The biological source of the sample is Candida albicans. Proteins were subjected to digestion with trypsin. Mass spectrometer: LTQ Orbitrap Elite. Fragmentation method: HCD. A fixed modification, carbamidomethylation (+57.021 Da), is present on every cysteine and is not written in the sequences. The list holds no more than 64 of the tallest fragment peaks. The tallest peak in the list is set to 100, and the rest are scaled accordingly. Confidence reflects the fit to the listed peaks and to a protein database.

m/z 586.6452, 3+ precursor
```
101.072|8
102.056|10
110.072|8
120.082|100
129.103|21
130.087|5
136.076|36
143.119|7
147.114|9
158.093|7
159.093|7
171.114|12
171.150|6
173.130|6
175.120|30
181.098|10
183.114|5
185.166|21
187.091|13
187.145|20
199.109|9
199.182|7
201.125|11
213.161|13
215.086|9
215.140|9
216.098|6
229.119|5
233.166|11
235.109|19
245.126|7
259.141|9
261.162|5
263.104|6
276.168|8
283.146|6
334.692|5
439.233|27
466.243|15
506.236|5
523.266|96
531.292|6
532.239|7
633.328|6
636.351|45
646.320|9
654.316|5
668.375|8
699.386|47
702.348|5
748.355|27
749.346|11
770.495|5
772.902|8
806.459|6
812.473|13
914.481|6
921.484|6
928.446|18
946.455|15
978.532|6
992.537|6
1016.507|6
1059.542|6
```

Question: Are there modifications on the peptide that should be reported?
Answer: Modifications to report: none.

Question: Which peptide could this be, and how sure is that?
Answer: KLDFEDPTILFYTR
Match confidence: 99%

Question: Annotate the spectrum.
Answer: 102.056 [imm(E)], 120.082 [imm(F)], 136.076 [imm(Y)], 158.093 [y1-NH3], 175.120 [y1], 259.141 [y2-NH3], 276.168 [y2], 439.233 [y3], 633.328 [b5], 699.386 [y5], 748.355 [b6], 812.473 [y6], 928.446 [b8-H2O], 946.455 [b8], 1059.542 [b9]

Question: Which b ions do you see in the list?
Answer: b5, b6, b8 and b9.

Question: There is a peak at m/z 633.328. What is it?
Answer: The peak at m/z 633.328 is assigned to b5, which represents the first 5 residues (KLDFE), charge 1+.

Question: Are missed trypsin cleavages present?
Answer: 1 altogether: after K1.